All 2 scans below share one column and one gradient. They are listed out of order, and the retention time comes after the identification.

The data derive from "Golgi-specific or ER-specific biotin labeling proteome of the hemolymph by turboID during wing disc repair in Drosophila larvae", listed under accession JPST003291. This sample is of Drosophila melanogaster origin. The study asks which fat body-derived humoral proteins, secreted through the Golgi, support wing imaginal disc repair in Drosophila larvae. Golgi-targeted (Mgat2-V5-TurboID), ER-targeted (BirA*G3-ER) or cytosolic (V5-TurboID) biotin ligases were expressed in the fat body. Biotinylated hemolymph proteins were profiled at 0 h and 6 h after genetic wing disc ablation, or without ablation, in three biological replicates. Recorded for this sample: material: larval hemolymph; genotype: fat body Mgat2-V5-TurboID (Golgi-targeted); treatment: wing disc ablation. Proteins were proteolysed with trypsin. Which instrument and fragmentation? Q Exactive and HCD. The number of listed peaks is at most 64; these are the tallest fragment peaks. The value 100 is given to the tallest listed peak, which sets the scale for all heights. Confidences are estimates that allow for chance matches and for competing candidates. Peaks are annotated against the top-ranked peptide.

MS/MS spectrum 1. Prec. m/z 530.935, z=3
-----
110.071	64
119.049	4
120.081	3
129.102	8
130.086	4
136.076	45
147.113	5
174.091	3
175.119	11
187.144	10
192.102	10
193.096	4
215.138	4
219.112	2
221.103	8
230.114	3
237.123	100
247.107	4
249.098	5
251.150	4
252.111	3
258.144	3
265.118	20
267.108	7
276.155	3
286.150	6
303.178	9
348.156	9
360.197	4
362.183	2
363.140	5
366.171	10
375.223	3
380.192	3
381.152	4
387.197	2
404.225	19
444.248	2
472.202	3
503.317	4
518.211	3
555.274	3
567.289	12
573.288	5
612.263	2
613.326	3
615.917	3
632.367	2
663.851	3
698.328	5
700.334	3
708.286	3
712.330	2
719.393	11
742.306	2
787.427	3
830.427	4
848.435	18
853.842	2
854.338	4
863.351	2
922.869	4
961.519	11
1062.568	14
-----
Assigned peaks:
147.113 y1
276.155 y2
375.223 y3
503.317 y4
632.367 y5
719.393 y6
360.197 y6²⁺
848.435 y7
961.519 y8
1062.568 y9
265.118 b2
129.102 y1-H2O
130.086 y1-NH3
258.144 y2-H2O
830.427 y7-H2O
247.107 b2-H2O
348.156 b3-H2O
612.263 b5-H2O
237.123 a2
187.144 internal TI-CO
215.138 internal TI
444.248 internal SEKV
136.076 imm. Y
Leading candidate: TYTYTIESEKVEK (confidence 99%)
Recorded at 18.5 min

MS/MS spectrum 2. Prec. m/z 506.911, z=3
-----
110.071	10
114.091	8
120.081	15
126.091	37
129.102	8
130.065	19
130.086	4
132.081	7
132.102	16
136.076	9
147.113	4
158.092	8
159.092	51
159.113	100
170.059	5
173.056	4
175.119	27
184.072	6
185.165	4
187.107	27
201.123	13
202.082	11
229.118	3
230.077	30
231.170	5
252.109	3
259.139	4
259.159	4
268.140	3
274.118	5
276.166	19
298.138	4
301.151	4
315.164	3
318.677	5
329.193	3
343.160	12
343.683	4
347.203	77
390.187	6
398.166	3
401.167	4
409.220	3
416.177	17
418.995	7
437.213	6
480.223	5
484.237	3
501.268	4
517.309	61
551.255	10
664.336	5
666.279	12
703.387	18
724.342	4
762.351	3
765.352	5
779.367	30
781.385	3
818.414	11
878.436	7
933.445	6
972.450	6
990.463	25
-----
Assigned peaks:
175.119 y1
276.166 y2
347.203 y3
517.309 y4
259.159 y4²⁺
703.387 y5
818.414 y6
933.445 y7
990.463 y8
187.107 b2
301.151 b3
416.177 b4
158.092 y1-NH3
259.139 y2-NH3
329.193 y3-H2O
343.683 y5-NH3²⁺
972.450 y8-H2O
398.166 b4-H2O
159.113 a2
173.056 internal GD
201.123 internal DI-CO
202.082 internal ND-CO
229.118 internal DI
230.077 internal ND
343.160 internal NDI
401.167 internal DIGD
126.091 imm. K(ac)-NH3
159.092 imm. W
Leading candidate: SVNDIGDDWK(ac)ATR (confidence 99%)
Recorded at 26.7 min